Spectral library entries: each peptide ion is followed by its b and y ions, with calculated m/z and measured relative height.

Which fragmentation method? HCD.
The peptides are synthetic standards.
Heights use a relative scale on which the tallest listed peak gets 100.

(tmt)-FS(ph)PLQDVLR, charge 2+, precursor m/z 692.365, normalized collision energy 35
175.119: I = 59 y1
288.203: I = 7 y2
377.239: I = 32 b1
387.271: I = 85 y3
502.298: I = 10 y4
544.237: I = 27 b2
630.357: I = 12 y5
743.441: I = 2 y6
754.374: I = 9 b4
840.494: I = 100 y7
882.432: I = 5 b5
997.459: I = 14 b6
1007.492: I = 2 y8
1096.528: I = 4 b7
1209.612: I = 3 b8

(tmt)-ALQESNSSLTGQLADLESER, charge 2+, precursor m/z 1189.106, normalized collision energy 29
175.119: I = 29 y1
301.207: I = 43 b1
391.194: I = 29 y3
414.291: I = 29 b2
542.350: I = 29 b3
633.320: I = 100 y5
671.393: I = 43 b4
748.347: I = 14 y6
819.384: I = 14 y7
872.468: I = 14 b6
959.500: I = 14 b7
1046.532: I = 14 b8
1117.548: I = 14 y10
1159.616: I = 29 b9
1218.596: I = 29 y11
1260.663: I = 14 b10
1706.819: I = 14 y16
1744.891: I = 29 b15

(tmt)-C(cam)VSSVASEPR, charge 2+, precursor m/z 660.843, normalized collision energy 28
175.119: I = 4 y1
272.172: I = 100 y2
390.201: I = 10 b1
489.269: I = 6 b2
559.283: I = 2 y5
576.301: I = 3 b3
663.333: I = 3 b4
745.384: I = 2 y7
762.402: I = 5 b5
832.416: I = 6 y8
833.439: I = 7 b6
920.471: I = 3 b7
931.484: I = 5 y9
1049.513: I = 40 b8

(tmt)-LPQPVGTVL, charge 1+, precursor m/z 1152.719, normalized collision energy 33
231.170: I = 3 y2
343.254: I = 100 b1
389.239: I = 2 y4
440.307: I = 15 b2
488.308: I = 1 y5
568.366: I = 95 b3
585.361: I = 85 y6
665.418: I = 6 b4
713.419: I = 3 y7
764.487: I = 29 b5
810.472: I = 44 y8
821.508: I = 12 b6
922.556: I = 18 b7
1021.624: I = 13 b8

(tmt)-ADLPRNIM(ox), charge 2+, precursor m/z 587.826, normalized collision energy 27
166.053: I = 12 y1
301.207: I = 12 b1
391.740: I = 19 b5^2+
416.234: I = 100 b2
448.761: I = 19 b6^2+
505.303: I = 50 b7^2+
529.318: I = 19 b3
646.334: I = 12 y5
759.418: I = 62 y6

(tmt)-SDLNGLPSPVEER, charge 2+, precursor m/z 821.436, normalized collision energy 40
175.119: I = 61 y1
304.162: I = 55 y2
317.202: I = 17 b1
432.229: I = 100 b2
532.273: I = 2 y4
545.313: I = 19 b3
629.325: I = 17 y5
659.356: I = 31 b4
716.378: I = 81 b5
813.410: I = 38 y7
829.462: I = 39 b6
926.494: I = 7 y8
983.516: I = 15 y9
1013.547: I = 6 b8
1097.559: I = 9 y10
1210.643: I = 21 y11
1325.670: I = 4 y12

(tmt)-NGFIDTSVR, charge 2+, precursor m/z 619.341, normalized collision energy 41
175.119: I = 69 y1
274.187: I = 8 y2
344.213: I = 18 b1
361.219: I = 7 y3
401.235: I = 24 b2
462.267: I = 100 y4
548.303: I = 61 b3
577.294: I = 8 y5
661.387: I = 23 b4
690.378: I = 5 y6
776.414: I = 57 b5
837.446: I = 3 y7
877.462: I = 10 b6
894.468: I = 9 y8
964.494: I = 9 b7

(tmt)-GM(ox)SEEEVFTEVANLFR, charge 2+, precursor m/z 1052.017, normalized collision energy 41
175.119: I = 100 y1
287.192: I = 55 b1
322.187: I = 16 y2
434.227: I = 7 b2
435.271: I = 18 y3
549.314: I = 16 y4
620.352: I = 20 y5
650.302: I = 7 b4
719.420: I = 61 y6
779.344: I = 10 b5
848.462: I = 27 y7
908.387: I = 44 b6
949.510: I = 27 y8
1007.455: I = 29 b7
1096.579: I = 44 y9
1195.647: I = 38 y10
1324.690: I = 33 y11
1453.732: I = 33 y12
1582.775: I = 32 y13
1669.807: I = 24 y14

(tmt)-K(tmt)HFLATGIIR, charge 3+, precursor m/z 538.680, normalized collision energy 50
175.119: I = 100 y1
288.203: I = 11 y2
294.218: I = 26 b1^2+
362.747: I = 78 b2^2+
372.242: I = 1 y7^2+
401.287: I = 3 y3
436.281: I = 65 b3^2+
458.309: I = 13 y4
492.823: I = 35 b4^2+
528.342: I = 21 b5^2+
559.356: I = 9 y5
578.866: I = 3 b6^2+
587.428: I = 23 b1
607.377: I = 5 b7^2+
630.393: I = 19 y6
724.487: I = 7 b2
743.477: I = 19 y7
871.555: I = 5 b3
890.546: I = 16 y8
1027.605: I = 12 y9